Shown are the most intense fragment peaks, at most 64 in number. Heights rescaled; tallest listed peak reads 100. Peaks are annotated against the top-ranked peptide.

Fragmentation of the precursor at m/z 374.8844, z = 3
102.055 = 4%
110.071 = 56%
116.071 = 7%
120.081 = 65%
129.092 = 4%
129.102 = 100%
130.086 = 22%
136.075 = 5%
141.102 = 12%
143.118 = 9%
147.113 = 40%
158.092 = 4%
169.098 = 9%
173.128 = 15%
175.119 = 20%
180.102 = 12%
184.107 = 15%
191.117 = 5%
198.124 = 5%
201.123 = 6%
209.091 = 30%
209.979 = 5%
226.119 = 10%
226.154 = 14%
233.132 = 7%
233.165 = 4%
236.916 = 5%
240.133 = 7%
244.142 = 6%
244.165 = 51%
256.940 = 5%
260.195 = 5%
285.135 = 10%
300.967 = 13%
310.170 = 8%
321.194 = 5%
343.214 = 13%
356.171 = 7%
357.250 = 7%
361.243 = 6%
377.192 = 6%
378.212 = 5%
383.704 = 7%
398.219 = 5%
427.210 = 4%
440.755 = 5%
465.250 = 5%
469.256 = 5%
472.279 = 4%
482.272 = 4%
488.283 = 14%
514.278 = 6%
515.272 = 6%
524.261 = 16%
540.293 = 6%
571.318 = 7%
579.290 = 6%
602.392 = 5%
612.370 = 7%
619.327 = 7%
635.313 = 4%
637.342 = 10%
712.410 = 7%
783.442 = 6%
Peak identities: y1 +K (147.113); y2 +P (244.165); y3 +L (357.250); y5²⁺ +HF (321.194); y6 +A (712.410); y7 +A (783.442); y8²⁺ +P (440.755); b5 (482.272); b6 +H (619.327); b6²⁺ (310.170); b7²⁺ +F (383.704); y1-H2O (129.102); y1-NH3 (130.086); y2-H2O (226.154); b2-NH3 (226.119); b5-NH3 (465.250); internal-PAA (240.133); internal-AHF (356.171); internal-PAAH (377.192); internal-HFL (398.219); internal-AAHF (427.210); internal-AHFL (469.256); internal-PAAHF (524.261); internal-PAAHFL (637.342); imm(H) (110.071); imm(F) (120.081)
Call: NKPAAHFLPK, near certain, 99%
Modifications: none | Theoretical neutral mass: 1121.6346 Da | Error: -2.8 ppm | Intensity explained: 61% | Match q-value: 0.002 | From protein: Fibroblast growth factor 13 (FGF13, Q92913) | Protein positions: 188-197 | Taxon: Homo sapiens

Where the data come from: Sample species: Homo sapiens. Conditions of this sample: strain: VCaP; material: prostate cancer cell line. Protease: trypsin. Mass spectrometer: Q Exactive Plus. Fragmentation method: HCD.